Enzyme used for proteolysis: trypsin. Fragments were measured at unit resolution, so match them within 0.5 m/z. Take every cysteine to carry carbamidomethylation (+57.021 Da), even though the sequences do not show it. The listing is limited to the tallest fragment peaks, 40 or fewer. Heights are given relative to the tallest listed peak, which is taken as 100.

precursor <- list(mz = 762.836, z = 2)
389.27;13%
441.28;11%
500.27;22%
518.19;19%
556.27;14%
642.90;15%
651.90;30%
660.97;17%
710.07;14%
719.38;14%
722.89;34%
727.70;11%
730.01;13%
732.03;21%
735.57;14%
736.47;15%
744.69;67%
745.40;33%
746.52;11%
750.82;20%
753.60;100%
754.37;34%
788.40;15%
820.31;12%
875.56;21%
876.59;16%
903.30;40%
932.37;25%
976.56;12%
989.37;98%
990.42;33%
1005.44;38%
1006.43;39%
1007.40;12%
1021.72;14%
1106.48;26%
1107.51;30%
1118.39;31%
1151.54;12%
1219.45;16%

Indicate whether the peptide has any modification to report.
No, there is none to report.

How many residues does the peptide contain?
14 residues in total.

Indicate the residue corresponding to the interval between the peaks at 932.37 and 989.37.
Observed 57.00, residue mass 57.02, matched to glycine (G).

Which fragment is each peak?
389.27: b4-18
441.28: y3
518.19: b5-18
556.27: y4
660.97: y12^2
753.60: precursor-18^2
788.40: y6
820.31: b9-18
932.37: y8
989.37: y9
990.42: y9 isotope
1118.39: y10
1219.45: y11

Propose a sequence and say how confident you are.
FGTTEGGSTMDFFK (99%)